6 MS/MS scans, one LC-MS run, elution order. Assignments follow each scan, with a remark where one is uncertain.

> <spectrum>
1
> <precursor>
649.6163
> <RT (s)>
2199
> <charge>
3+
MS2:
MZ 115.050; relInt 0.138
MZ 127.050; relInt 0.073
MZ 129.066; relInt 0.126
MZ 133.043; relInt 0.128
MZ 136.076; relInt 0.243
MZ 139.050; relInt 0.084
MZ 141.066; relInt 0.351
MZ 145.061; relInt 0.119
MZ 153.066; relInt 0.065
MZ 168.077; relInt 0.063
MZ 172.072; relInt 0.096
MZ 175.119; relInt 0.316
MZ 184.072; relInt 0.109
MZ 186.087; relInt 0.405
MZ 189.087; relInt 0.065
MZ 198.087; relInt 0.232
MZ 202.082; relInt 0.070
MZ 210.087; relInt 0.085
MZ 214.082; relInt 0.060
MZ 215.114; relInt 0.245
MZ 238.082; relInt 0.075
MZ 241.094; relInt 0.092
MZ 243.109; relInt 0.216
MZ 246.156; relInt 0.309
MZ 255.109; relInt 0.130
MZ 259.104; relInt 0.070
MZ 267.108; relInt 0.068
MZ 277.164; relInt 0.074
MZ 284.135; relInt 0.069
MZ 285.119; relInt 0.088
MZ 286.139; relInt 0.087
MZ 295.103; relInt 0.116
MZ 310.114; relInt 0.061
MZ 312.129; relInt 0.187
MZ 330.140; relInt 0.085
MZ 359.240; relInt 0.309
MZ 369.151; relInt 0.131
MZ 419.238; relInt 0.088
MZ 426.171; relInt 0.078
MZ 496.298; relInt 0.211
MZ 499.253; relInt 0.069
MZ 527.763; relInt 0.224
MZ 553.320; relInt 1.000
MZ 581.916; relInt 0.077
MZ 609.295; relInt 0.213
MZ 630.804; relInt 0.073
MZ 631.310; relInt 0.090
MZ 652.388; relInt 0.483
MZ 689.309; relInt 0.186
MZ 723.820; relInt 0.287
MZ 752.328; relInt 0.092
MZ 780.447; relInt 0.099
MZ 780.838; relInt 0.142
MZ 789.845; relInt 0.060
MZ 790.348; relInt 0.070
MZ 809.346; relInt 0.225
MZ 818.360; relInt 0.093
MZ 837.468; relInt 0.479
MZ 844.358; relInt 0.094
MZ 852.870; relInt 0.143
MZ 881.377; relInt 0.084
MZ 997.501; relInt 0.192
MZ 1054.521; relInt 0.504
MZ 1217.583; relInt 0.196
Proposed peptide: GGAGSGGGS(-h2o)C(cam)YGC(cam)GQVGHLAR
Probability correct: 90%
Monoisotopic mass: 1945.8272 Da | Cleavages seen: 19 of 20 | Order not shown by the fragments: none
Peak labels:
- 175.119: y1
- 246.156: y2
- 359.240: y3
- 496.298: y4
- 553.320: y5
- 277.164: y5++
- 652.388: y6
- 780.447: y7
- 837.468: y8
- 419.238: y8++
- 997.501: y9
- 499.253: y9++
- 1054.521: y10
- 527.763: y10++
- 1217.583: y11
- 609.295: y11++
- 689.309: y12++
- 723.820: y13++
- 752.328: y14++
- 780.838: y15++
- 809.346: y16++
- 852.870: y17++
- 881.377: y18++
- 115.050: b2
- 186.087: b3
- 243.109: b4
- 330.140: b5
- 844.358: y17-NH3++
- 168.077: b3-H2O
- 312.129: b5-H2O
- 369.151: b6-H2O
- 426.171: b7-H2O
- 215.114: a4
- 127.050: int(GS(-h2o))
- 129.066: int(GA)
- 145.061: int(GS)
- 172.072: int(GGG)
- 184.072: int(GGS(-h2o))
- 202.082: int(GSG)
- 241.094: int(GGGS(-h2o))
- 259.104: int(GSGG)
- 133.043: imm(C(cam))
- 136.076: imm(Y)

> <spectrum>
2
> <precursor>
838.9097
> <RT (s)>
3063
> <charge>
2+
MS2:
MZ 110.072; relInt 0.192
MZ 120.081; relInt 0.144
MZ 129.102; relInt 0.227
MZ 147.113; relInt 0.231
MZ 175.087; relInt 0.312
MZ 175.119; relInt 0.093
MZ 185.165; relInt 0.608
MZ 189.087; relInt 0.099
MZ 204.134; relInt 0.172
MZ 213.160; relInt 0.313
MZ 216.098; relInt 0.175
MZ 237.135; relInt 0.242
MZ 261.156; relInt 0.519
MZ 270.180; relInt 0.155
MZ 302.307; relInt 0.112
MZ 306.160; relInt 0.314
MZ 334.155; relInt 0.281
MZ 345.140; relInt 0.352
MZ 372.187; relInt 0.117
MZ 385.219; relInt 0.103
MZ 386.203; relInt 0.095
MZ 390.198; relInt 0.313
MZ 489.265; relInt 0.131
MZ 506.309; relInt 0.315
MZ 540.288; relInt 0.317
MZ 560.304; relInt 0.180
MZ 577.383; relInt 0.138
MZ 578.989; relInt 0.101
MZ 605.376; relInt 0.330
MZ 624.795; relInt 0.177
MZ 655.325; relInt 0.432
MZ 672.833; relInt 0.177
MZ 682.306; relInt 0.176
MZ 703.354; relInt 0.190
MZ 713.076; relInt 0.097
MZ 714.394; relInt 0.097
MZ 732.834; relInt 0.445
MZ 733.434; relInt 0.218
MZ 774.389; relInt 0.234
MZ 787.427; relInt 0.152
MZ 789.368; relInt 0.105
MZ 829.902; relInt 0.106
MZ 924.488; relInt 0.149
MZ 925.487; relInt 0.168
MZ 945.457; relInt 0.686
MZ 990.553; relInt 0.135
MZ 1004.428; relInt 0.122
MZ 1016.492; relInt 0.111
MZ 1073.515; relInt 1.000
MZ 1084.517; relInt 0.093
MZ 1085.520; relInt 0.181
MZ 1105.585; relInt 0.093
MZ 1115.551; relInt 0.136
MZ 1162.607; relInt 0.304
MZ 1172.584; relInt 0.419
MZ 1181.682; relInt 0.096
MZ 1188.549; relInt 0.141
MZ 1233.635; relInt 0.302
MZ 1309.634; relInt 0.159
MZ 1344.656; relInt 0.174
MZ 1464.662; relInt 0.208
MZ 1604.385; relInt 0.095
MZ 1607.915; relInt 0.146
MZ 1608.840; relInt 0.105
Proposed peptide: VITDYC(cam)HN(deam)LAVEGGK
Probability correct: 55%
Could also be: VITDYC(cam)HNLAVEGGK as its M+1 isotope (30%)
Either deamidation, or the instrument picked a heavier isotope.
Peak labels, taking the likeliest candidate:
- 147.113: y1
- 204.134: y2
- 261.156: y3
- 390.198: y4
- 489.265: y5
- 560.304: y6
- 925.487: y9
- 1085.520: y10
- 624.795: y11++
- 682.306: y12++
- 1464.662: y13
- 732.834: y13++
- 789.368: y14++
- 213.160: b2
- 1004.428: b8
- 1188.549: b10
- 129.102: y1-H2O
- 372.187: y4-H2O
- 386.203: y8-NH3++
- 185.165: a2
- 829.902: precursor-H2O++
- 110.072: imm(H)

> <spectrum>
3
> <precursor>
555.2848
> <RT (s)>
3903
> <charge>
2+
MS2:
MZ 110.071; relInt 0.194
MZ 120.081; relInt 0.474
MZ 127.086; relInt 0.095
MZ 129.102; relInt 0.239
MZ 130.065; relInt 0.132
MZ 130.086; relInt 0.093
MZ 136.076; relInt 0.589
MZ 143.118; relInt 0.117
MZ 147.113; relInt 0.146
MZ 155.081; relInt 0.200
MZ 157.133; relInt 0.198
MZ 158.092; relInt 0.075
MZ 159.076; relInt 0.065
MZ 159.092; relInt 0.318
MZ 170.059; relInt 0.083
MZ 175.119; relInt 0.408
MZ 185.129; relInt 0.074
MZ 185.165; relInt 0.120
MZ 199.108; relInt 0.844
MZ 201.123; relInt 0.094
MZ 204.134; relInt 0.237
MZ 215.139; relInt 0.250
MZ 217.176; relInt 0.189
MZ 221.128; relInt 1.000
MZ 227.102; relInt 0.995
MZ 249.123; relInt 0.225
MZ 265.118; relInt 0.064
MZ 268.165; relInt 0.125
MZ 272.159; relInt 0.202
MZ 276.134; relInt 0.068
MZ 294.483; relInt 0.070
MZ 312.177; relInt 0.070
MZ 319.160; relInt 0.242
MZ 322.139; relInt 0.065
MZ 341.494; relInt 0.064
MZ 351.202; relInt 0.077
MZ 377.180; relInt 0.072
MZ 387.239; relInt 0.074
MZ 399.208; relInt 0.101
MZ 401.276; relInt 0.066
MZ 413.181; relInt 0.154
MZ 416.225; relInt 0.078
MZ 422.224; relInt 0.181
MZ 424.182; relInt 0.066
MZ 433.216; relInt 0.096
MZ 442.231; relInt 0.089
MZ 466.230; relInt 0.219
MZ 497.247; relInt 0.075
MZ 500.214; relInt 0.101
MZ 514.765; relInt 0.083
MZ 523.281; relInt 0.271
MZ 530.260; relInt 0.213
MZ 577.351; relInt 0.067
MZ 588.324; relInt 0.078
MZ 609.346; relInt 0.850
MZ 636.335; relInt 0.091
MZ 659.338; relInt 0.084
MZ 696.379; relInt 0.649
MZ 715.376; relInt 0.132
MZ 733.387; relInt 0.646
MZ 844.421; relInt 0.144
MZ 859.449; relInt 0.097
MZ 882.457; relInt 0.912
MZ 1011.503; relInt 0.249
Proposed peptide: TFQPGLFN(deam)GK
Probability correct: 99%
Monoisotopic mass: 1108.5553 Da | Cleavages seen: 7 of 9 | Order not shown by the fragments: T1-F2, G5-L6
Peak labels:
- 147.113: y1
- 204.134: y2
- 319.160: y3
- 466.230: y4
- 636.335: y6
- 733.387: y7
- 249.123: b2
- 377.180: b3
- 129.102: y1-H2O
- 130.086: y1-NH3
- 844.421: y8-NH3
- 221.128: a2
- 268.165: int(PGL)
- 530.260: int(PGLFN(deam))
- 120.081: imm(F)

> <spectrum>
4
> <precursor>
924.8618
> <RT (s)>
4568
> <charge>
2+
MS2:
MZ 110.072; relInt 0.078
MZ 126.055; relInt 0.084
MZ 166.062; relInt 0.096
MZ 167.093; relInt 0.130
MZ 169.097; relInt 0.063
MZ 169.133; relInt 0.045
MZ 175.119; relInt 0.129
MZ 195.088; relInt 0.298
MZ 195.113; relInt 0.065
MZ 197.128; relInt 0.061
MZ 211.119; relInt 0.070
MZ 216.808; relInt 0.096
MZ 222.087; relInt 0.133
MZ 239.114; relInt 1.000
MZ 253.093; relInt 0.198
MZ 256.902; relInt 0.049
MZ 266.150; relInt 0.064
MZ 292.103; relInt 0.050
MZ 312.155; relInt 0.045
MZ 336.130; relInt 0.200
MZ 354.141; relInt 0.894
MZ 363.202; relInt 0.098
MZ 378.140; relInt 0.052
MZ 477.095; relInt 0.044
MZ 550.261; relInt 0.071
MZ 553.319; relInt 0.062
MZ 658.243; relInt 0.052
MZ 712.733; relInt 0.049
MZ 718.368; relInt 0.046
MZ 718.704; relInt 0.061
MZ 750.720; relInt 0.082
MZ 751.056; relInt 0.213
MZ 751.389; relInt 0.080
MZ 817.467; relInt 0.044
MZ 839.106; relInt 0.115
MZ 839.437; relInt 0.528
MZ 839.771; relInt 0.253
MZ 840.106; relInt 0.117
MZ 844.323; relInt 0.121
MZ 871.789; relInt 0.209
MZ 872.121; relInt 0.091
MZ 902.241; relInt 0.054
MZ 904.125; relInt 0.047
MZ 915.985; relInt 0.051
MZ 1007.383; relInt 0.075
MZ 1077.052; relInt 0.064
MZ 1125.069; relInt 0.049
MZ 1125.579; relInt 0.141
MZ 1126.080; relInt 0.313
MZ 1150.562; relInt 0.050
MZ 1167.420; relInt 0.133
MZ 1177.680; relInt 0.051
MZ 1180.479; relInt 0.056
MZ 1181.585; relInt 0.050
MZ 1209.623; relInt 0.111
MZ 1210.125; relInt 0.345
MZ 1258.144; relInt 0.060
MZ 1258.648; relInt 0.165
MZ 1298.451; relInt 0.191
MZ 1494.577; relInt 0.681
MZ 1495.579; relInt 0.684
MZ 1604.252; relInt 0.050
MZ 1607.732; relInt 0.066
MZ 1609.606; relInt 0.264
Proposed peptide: THDPVMC(cam)YWC(cam)C(cam)YR as its M+1 isotope
Probability correct: 99%
Monoisotopic mass: 1846.7048 Da | Cleavages seen: 8 of 12 | Order not shown by the fragments: T1-H2, P4-V5, C10-Y12
Peak labels:
- 175.119: y1
- 658.243: y4
- 844.323: y5
- 1007.383: y6
- 1167.420: y7
- 1298.451: y8
- 1494.577: y10
- 1609.606: y11
- 239.114: b2
- 354.141: b3
- 550.261: b5
- 336.130: b3-H2O
- 211.119: a2
- 312.155: int(DPV)
- 110.072: imm(H)
- 1495.579: y10 isotope

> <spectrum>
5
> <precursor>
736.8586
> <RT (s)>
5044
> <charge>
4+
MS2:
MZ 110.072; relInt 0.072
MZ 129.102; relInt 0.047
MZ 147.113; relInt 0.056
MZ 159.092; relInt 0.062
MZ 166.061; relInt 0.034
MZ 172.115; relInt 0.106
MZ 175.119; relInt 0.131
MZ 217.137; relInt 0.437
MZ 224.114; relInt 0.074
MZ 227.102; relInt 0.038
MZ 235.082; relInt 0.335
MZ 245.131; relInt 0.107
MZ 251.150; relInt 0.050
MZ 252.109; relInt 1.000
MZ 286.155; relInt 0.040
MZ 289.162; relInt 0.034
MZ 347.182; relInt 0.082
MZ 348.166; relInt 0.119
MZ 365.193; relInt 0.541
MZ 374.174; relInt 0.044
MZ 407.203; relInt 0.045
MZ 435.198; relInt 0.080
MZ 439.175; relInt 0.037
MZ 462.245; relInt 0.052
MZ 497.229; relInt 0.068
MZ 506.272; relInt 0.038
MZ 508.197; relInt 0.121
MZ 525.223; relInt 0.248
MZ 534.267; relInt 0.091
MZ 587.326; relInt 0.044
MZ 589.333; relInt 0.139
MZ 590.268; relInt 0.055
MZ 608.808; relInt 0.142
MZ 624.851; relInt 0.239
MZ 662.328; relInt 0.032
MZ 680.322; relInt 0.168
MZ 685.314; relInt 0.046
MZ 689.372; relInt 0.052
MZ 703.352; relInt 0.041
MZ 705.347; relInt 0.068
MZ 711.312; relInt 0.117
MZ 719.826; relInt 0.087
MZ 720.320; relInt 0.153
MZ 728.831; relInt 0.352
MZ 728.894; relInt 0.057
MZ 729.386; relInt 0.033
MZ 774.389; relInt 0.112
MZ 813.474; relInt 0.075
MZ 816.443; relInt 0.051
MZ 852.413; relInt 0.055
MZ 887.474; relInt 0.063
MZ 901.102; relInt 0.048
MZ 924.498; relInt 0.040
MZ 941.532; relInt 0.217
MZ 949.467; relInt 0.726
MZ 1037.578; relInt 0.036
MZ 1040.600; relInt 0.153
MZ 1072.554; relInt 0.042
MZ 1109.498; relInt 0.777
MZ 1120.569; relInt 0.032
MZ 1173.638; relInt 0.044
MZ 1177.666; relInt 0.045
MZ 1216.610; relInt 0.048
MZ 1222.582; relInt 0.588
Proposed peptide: not identified

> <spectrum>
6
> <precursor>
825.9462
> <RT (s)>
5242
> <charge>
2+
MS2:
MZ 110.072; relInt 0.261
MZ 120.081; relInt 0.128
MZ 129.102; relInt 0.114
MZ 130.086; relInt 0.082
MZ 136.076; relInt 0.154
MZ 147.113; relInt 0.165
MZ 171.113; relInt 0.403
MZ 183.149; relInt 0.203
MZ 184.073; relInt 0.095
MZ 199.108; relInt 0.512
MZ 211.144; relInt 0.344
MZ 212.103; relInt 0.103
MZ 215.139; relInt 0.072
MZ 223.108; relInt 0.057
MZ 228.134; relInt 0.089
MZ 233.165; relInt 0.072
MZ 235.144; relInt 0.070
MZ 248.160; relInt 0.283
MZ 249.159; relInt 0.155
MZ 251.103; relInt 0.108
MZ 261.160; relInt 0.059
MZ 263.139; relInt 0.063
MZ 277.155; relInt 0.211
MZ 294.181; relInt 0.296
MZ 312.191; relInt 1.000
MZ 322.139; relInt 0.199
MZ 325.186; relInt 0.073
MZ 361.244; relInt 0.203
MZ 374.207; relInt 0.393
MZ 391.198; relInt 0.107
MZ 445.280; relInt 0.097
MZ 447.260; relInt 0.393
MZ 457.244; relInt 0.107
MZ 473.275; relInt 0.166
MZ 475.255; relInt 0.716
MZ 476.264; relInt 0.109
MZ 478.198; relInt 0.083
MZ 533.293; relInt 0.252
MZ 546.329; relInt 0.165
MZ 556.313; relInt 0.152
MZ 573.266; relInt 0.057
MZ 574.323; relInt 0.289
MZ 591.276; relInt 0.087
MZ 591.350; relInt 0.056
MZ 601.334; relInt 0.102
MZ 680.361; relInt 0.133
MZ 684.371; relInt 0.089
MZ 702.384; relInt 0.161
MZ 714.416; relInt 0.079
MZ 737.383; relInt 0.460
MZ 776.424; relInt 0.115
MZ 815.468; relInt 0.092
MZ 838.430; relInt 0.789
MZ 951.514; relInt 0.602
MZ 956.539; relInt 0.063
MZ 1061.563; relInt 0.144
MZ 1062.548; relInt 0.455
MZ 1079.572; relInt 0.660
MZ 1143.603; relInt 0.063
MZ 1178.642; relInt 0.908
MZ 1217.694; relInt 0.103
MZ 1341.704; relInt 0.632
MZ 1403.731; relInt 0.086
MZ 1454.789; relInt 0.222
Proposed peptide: no peptide assigned

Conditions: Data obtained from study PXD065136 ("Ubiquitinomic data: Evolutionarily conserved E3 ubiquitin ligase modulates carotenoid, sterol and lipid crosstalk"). Sample from Phaffia rhodozyma. Sample conditions: strain: CBS 6938; material: cells; time: 12 h culture; extract: K-ε-GG ubiquitin remnant peptide enrichment. Proteolysis: trypsin. Run on Q Exactive HF-X, fragmented with HCD.